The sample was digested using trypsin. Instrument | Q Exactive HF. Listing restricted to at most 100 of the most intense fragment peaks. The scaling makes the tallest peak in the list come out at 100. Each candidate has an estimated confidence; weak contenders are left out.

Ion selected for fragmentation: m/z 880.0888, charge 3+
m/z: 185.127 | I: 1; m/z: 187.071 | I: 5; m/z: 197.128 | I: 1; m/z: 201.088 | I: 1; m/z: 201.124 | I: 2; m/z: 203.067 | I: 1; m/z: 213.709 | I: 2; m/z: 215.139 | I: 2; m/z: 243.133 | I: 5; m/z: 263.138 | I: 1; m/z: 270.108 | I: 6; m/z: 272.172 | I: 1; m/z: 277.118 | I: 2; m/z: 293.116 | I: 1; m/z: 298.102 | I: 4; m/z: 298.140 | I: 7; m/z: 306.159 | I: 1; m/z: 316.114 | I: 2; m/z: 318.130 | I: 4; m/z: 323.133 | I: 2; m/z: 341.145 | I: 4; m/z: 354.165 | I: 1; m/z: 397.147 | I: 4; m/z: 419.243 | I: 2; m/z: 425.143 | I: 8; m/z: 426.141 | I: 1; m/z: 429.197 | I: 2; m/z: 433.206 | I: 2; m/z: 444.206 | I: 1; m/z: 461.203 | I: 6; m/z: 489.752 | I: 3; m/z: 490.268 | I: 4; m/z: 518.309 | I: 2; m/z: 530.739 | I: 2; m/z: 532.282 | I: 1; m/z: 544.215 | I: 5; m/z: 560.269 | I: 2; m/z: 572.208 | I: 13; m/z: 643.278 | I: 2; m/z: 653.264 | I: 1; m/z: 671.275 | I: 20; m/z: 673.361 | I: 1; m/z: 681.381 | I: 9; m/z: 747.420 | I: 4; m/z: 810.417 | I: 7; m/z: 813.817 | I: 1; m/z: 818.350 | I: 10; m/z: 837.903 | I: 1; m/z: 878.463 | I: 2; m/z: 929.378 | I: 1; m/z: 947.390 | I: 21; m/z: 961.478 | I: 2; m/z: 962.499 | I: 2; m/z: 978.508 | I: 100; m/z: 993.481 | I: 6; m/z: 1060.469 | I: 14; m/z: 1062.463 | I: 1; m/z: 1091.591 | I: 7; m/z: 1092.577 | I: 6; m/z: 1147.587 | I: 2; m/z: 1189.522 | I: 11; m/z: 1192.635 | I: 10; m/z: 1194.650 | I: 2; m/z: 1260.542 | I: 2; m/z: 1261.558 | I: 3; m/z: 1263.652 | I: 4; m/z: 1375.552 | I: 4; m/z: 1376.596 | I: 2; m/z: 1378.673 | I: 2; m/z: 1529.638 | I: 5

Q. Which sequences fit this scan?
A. DDGHFVFELEADATIPAEYVLMR
Probability: 99%
Alternatives: nothing close

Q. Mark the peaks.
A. 187.071 internal AD, 197.128 internal TI-H2O, 201.088 internal EA, 203.067 a2, 215.139 internal TI, 243.133 internal EL, 263.138 internal YV, 277.118 internal FE, 298.102 internal EAD-H2O, 298.140 internal PAE, 306.159 y2, 316.114 internal EAD, 397.147 a4, 419.243 y3, 425.143 b4, 429.197 internal LEAD, 461.203 internal PAEY, 489.752 y8++, 518.309 y4, 530.739 b9++, 544.215 a5, 560.269 internal PAEYV, 572.208 b5, 643.278 a6, 653.264 b6-H2O, 671.275 b6, 681.381 y5, 810.417 y6, 818.350 b7, 929.378 b8-H2O, 947.390 b8, 961.478 y8-NH3, 978.508 y8, 1060.469 b9, 1091.591 y9, 1189.522 b10, 1192.635 y10, 1260.542 b11, 1529.638 b14-H2O

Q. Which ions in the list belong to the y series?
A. y2, y3, y4, y5, y6, y8, y9 and y10.

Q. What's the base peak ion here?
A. m/z 978.508 is identified as y8, representing the last 8 residues (PAEYVLMR), charge 1+.